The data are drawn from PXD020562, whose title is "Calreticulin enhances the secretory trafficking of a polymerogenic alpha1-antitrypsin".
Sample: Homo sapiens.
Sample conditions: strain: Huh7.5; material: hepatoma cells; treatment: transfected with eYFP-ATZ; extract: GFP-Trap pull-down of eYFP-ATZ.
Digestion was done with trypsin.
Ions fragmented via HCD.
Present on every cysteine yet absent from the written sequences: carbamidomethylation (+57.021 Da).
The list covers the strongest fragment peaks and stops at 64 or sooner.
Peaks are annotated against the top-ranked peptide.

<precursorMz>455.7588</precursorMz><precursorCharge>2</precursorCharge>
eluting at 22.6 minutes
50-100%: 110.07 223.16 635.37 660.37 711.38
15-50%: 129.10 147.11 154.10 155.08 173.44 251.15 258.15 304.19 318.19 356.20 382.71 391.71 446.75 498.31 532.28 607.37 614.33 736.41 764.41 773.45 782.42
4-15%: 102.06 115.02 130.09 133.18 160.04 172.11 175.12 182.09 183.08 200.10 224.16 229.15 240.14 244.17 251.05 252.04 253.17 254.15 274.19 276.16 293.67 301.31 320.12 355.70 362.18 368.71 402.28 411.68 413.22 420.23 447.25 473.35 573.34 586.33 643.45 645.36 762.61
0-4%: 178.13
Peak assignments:
147.11 y1
276.16 y2
532.28 y4
645.36 y5
782.42 y6
391.71 y6(2+)
635.37 b5
318.19 b5(2+)
764.41 b6
382.71 b6(2+)
129.10 y1-H2O
130.09 y1-NH3
258.15 y2-H2O
607.37 a5
446.75 precursor-H2O(2+)
447.25 precursor-NH3(2+)
102.06 Imm-E
110.07 Imm-H
Putative peptide: KHLQQEK
Reliability: 0.90
Mods: none | Formula: C39H67N13O12 | Matched intensity: 40% | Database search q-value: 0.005 | From protein: Outer dense fiber protein 2 (ODF2, Q5BJF6) | Location: 198-204 | Neutral mass: 909.503 Da | Order not fixed by the main ion series: none